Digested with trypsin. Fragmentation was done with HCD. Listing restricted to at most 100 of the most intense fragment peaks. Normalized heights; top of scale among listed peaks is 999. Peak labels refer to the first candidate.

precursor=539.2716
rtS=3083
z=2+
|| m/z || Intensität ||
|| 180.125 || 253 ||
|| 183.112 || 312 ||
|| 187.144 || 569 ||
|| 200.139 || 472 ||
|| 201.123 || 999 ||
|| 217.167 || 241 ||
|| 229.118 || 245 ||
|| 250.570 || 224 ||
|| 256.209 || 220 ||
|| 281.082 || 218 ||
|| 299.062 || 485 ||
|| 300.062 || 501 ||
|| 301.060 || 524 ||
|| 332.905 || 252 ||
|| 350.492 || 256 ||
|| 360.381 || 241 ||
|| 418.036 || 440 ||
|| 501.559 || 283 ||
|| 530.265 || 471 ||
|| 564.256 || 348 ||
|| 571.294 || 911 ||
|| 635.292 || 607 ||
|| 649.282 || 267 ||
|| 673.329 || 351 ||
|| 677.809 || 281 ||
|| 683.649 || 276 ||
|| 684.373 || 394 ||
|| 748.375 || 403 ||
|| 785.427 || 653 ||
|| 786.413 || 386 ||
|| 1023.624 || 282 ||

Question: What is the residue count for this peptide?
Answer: A total of 9 residues.

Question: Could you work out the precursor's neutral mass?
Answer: 1076.529 Da, obtained as 2 × (m/z − 1.00728).

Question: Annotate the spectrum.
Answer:
| m/z | ion |
|---|---|
| 564.256 | y4 |
| 635.292 | y5 |
| 748.375 | y6 |
| 229.118 | b2 |
| 571.294 | y5-CH4SO |
| 785.427 | y7-CH4SO |
| 201.123 | a2 |
| 530.265 | p-H2O++ |

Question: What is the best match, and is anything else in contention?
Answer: EVTLANQM[+15.9949]R, 99%

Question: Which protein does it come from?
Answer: Ribonuclease Y (rny, Q8KEF5), residues 99 to 107.